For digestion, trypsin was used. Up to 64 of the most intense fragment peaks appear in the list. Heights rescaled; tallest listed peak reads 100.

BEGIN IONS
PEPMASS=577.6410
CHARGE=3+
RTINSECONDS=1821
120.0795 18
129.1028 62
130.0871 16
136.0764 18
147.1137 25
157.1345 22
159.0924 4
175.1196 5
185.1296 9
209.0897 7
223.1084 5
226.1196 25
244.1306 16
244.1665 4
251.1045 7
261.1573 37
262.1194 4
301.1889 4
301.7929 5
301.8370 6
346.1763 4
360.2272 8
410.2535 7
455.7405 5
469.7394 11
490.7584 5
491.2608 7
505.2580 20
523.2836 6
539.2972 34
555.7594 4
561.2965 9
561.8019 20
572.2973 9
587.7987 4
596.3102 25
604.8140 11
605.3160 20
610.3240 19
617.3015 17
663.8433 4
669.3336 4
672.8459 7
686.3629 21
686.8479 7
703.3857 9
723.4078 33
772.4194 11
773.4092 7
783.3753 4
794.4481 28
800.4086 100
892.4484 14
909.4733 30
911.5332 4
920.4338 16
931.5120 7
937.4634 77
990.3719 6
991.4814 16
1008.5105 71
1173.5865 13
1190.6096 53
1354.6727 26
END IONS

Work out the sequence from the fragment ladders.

The uncharged mass of the precursor at m/z 577.6410 (3+) is 1729.901 Da.

y series, C-terminal residue first, counted from water plus a proton (19.018):
y1 147.1137: +128.0959 = K
y2 261.1573: +114.0436 = N
y3 360.2272: +99.0699 = V
y4 523.2836: +163.0564 = Y
y5 610.3240: +87.0404 = S
y6 723.4078: +113.0838 = L/I
y7 794.4481: +71.0403 = A
y8 931.5120: +137.0639 = H
The last y ion falls 799.40 short of MH+, which corresponds to a gap (residues unknown)

b ladder (N-terminus first), start = proton (1.007):
b? 410.2535: +409.2462 = a gap (residues unknown)
b? 539.2972: +129.0437 = E
b? 686.3629: +147.0657 = F
b? 800.4086: +114.0457 = N
b? 937.4634: +137.0548 = H
b? 1008.5105: +71.0471 = A

The steps fix <gap 409.2462>EFNHALSYVNK, where a mass stands for residues that they leave open. I and L are not distinguished.

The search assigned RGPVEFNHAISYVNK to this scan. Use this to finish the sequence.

409.2462: RGPV, 409.244 by calculation
Calculated mass 1729.890 Da; observed 1729.901 Da.

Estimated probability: 90%
Matched peaks:
147.1137 → y1
261.1573 → y2
360.2272 → y3
523.2836 → y4
610.3240 → y5
723.4078 → y6
794.4481 → y7
931.5120 → y8
410.2535 → b4
539.2972 → b5
686.3629 → b6
800.4086 → b7
937.4634 → b8
1008.5105 → b9
561.2965 → b10^2
604.8140 → b11^2
129.1028 → y1-H2O
130.0871 → y1-NH3
244.1306 → y2-NH3
587.7987 → y10-H2O^2
669.3336 → b6-NH3
783.3753 → b7-NH3
920.4338 → b8-NH3
991.4814 → b9-NH3
1190.6096 → b11-H2O
596.3102 → b11-NH3^2
1354.6727 → b12-NH3
772.4194 → a7
909.4733 → a8
157.1345 → AI-CO internal
185.1296 → AI internal
223.1084 → SY-CO internal
251.1045 → SY internal
262.1194 → FN internal
120.0795 → F immonium
136.0764 → Y immonium